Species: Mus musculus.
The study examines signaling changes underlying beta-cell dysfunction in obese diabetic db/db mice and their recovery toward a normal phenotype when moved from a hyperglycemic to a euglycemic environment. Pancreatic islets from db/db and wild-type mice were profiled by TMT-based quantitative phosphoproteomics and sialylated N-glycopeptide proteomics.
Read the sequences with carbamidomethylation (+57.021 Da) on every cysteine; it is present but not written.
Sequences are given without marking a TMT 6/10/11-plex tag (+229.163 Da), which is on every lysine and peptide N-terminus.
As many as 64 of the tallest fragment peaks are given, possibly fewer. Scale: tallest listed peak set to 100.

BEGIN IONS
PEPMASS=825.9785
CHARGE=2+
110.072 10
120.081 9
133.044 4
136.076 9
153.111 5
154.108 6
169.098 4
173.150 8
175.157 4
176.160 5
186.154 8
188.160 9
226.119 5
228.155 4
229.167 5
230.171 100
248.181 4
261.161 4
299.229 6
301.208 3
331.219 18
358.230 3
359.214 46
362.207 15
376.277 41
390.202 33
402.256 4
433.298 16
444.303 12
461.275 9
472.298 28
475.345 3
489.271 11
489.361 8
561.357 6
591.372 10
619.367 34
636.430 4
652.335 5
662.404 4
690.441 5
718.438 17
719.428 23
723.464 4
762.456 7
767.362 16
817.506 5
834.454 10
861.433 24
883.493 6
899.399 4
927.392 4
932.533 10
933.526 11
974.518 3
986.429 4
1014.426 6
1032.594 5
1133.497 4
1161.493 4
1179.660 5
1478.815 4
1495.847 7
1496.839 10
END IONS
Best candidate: EIFVVN(deam)GTQGK [99%]
Chemical formula: C69[13C]8H125N15[15N]2O22
Explained intensity: 58%
Bond coverage: 10 of 10
Protein match: Myelin protein zero-like protein 1 (Mpzl1, Q3TEW6)
Species: Mus musculus
Neutral mass: 1649.942 Da
Peak labels: 120.08 is immonium F | 230.17 is cleaved tag | 261.16 is int(IF) | 331.22 is a1 | 359.21 is b1 | 376.28 is y1 | 433.30 is y2 | 444.30 is a2 | 472.30 is b2 | 561.36 is y3 | 591.37 is a3 | 619.37 is b3 | 662.40 is y4 | 690.44 is a4 | 718.44 is b4 | 719.43 is y5 | 817.51 is b5 | 834.45 is y6 | 932.53 is b6 | 933.53 is y7 | 1032.59 is y8 | 1179.66 is y9